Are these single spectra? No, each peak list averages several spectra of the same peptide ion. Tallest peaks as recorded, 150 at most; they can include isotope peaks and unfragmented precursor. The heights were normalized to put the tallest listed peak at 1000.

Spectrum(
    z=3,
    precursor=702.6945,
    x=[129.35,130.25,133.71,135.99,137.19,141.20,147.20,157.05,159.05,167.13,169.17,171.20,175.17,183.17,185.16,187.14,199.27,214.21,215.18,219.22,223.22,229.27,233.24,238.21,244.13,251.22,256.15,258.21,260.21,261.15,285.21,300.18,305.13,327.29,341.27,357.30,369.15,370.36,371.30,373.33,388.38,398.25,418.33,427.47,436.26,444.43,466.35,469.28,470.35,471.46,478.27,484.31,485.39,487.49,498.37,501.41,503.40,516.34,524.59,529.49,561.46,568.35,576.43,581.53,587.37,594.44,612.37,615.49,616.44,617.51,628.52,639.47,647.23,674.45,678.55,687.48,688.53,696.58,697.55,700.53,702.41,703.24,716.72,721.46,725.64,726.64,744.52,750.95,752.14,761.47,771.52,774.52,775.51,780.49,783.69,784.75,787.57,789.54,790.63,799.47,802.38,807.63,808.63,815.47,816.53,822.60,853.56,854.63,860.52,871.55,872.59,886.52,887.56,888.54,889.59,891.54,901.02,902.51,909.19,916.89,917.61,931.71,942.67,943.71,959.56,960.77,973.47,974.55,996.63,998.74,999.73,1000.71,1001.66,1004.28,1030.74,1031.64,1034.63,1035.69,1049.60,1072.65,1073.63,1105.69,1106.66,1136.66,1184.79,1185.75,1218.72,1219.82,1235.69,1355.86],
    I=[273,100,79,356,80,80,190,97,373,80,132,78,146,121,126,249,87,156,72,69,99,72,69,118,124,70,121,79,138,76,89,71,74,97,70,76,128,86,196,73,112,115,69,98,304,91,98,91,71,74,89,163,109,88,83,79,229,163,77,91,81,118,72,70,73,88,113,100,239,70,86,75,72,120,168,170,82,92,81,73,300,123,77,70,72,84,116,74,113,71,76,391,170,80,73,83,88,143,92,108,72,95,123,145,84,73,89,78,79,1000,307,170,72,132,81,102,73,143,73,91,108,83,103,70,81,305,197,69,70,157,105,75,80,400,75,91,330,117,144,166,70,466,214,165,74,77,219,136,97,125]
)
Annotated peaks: 147.20 y1; 260.21 y2; 388.38 y3; 503.40 y4; 616.44 y5; 687.48 y6; 774.52 y7; 871.55 y8; 436.26 y8 2+; 1034.63 y9; 1105.69 y10; 1218.72 y11; 1355.86 y12; 678.55 y12 2+; 752.14 y13 2+; 808.63 y14 2+; 960.77 y17 2+; 1004.28 y18 2+; 187.14 b2; 888.54 b8; 1001.66 b9; 501.41 b9 2+; 1072.65 b10; 1235.69 b11; 802.38 b15 2+; 371.30 y3-NH3; 853.56 y8-H2O; 169.17 b2-H2O; 159.05 a2; 135.99 immonium Y; 617.51 y5 isotope; 688.53 y6 isotope; 775.51 y7 isotope; 872.59 y8 isotope; 889.59 b8 isotope; 1035.69 y9 isotope; 1073.63 b10 isotope; 1106.66 y10 isotope; 1219.82 y11 isotope
First choice: VSSC(+57.02)GLFHIAYPSALDQLK
How sure: 99%
PTMs: carbamidomethylation on C4 | Chemical formula: C95H148N24O28S | Calculated mass: 2105.0616 Da | Explained intensity: 43% | Order not shown by the fragments: S3-G5

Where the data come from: Sample organism: Zea mays. Fragmentation technique: HCD. Fragment masses are of low resolution, good to about 0.5 m/z.